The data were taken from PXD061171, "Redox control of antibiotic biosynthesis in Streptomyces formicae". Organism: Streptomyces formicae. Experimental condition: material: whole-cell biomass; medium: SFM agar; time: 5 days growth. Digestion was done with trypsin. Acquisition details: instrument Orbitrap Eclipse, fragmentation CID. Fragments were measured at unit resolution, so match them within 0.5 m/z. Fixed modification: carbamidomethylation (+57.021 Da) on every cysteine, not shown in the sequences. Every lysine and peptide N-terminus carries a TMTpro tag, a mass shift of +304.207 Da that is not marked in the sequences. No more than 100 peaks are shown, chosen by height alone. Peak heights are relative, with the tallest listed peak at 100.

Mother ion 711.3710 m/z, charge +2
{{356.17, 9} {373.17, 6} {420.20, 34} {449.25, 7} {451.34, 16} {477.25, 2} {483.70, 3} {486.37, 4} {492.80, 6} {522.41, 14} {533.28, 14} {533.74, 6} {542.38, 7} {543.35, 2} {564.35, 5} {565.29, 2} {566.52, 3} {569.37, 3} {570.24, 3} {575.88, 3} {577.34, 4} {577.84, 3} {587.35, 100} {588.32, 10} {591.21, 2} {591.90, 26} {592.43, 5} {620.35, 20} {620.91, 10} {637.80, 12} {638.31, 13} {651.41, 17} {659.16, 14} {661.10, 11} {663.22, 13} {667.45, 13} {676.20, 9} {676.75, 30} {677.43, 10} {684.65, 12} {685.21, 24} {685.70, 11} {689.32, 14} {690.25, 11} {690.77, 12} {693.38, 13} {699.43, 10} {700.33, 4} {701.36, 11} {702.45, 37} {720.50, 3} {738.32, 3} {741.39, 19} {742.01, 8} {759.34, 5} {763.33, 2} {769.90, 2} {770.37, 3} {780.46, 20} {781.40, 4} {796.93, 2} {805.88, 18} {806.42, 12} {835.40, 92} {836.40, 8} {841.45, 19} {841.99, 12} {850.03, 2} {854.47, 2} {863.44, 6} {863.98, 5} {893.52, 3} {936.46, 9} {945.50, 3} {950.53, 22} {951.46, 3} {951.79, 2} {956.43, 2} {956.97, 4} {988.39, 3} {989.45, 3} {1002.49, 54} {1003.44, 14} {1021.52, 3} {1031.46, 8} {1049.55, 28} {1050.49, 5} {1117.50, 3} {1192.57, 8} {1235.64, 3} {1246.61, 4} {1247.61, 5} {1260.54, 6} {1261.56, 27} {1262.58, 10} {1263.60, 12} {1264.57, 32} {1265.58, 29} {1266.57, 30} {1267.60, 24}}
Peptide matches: {"DGWGDTLPTR": "99%"}
Mods: only the fixed ones
Calculated monoisotopic mass: 1420.7271 Da
Matched intensity: 36%
Bonds covered: 8 of 9
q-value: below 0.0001
Peak annotations:
- y5, 587.35
- b5, 835.40
- y9, 1002.49
- b1, 420.20
- b7, 1049.55
- y7-H2O, 741.39
- y9 isotope, 1003.44
- b3, 663.22
- y5 isotope, 588.32
- y3-NH3, 356.17
- b6, 936.46
- b5 isotope, 836.40
- b7-H2O, 1031.46
- a2, 449.25
- y3, 373.17
- b7 isotope, 1050.49
- b9, 1247.61
- y7, 759.34
- y4, 486.37
- b4, 720.50
- a7, 1021.52
- y5-H2O, 569.37
- y8, 945.50
- b2, 477.25